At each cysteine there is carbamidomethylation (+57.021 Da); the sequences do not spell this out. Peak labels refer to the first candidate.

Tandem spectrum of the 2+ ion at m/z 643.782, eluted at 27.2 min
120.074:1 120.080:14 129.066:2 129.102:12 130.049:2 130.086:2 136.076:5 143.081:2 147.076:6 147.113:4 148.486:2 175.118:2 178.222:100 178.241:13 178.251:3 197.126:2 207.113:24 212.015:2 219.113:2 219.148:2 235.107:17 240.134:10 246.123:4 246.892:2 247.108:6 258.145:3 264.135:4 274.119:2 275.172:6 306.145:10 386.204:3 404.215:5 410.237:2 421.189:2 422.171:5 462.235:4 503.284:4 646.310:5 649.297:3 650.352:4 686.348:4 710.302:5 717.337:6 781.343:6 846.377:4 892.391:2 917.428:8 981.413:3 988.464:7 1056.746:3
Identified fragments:
  120.080 imm(F)
  129.102 y1-18
  130.086 y1-17
  147.113 y1
  207.113 a2
  235.107 b2
  306.145 b3
  710.302 y6
  717.337 y7-64
  781.343 y7
  846.377 y8-64
  981.413 y9
  988.464 y10-64
Likeliest peptide: SFAAEAGEETM[Oxidation]K, likely, 80%; or something else, long shot, 20%
Observed mass: 1285.549 Da

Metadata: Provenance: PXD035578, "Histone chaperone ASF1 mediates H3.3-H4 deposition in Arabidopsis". Organism: Arabidopsis thaliana. Recorded for this sample: strain: Col-0; method: IP-MS, 140 min gradient, Orbitrap. Protein cleavage by trypsin. Note that fragmentation was by HCD.